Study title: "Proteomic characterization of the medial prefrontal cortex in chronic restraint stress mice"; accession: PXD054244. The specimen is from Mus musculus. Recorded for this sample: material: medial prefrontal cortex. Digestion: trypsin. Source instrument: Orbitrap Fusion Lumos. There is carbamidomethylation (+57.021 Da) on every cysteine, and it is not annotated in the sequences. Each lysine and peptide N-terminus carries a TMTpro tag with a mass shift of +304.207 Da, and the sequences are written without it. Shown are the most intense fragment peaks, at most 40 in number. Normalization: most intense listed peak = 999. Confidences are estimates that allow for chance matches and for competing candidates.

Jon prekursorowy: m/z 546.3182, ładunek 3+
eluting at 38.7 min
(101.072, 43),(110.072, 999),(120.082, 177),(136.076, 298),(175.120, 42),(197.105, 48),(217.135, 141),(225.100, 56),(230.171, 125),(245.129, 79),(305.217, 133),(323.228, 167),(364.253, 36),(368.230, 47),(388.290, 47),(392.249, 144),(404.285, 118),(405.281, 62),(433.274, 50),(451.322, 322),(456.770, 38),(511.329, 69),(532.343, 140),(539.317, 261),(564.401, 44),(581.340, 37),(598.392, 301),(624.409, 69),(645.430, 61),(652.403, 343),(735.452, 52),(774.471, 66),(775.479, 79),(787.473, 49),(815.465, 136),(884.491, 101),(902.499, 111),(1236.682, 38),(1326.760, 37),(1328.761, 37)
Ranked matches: {"SFLYSHFK": "99%"}
Molecular formula: C67[13C]14H119N13[15N]4O18; Theoretical neutral mass: 1635.9270 Da; Mass error: +3.5 ppm; Bonds covered: 7 of 7; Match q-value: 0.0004; Precursor neutral mass: 1635.933 Da
Peak assignments:
  110.072 immonium H
  120.082 immonium F
  136.076 immonium Y
  197.105 internal SH-28
  225.100 internal SH
  305.217 whole tag
  364.253 a1
  368.230 y3^2
  392.249 b1
  451.322 y1
  539.317 b2
  598.392 y2
  624.409 a3
  652.403 b3
  735.452 y3
  787.473 a4
  815.465 b4
  884.491 b5-18
  902.499 b5